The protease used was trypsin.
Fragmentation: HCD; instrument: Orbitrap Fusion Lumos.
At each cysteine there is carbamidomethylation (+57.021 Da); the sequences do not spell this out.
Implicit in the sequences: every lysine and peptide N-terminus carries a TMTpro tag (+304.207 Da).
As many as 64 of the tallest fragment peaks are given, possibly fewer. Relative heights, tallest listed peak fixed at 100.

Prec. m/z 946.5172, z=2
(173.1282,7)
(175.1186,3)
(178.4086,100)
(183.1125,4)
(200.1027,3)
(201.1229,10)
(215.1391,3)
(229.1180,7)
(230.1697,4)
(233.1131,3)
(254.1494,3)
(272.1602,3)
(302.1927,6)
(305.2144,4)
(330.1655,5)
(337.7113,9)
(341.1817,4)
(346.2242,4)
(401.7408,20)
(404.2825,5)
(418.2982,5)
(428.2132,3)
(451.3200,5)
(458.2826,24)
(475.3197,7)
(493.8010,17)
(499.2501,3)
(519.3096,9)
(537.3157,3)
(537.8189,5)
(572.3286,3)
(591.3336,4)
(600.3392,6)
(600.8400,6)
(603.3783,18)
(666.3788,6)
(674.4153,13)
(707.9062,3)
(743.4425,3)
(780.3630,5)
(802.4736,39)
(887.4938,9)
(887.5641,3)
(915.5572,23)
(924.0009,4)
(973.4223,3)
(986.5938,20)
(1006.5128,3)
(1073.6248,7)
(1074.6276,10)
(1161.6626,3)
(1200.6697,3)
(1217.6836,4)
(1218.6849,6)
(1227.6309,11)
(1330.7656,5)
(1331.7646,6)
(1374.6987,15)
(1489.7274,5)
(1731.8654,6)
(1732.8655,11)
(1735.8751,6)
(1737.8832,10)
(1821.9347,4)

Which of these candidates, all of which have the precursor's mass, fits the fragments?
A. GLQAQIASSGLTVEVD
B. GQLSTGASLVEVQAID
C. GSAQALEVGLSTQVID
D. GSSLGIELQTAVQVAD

A, GLQAQIASSGLTVEVD. In terms of matched b and y ions, the counts are 10 for A, 2 for B, 0 for C and 0 for D.

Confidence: 98%
Annotation: 233.11 y2 | 475.32 b2 | 603.38 b3 | 674.42 b4 | 802.47 b5 | 915.56 b6 | 986.59 b7 | 1073.62 b8 | 1217.68 b10 | 1330.77 b11 | 887.56 a6 | 254.15 internal IAS-H2O | 272.16 internal IAS | 330.17 internal TVE | 305.21 whole tag | 1331.76 b11 M+1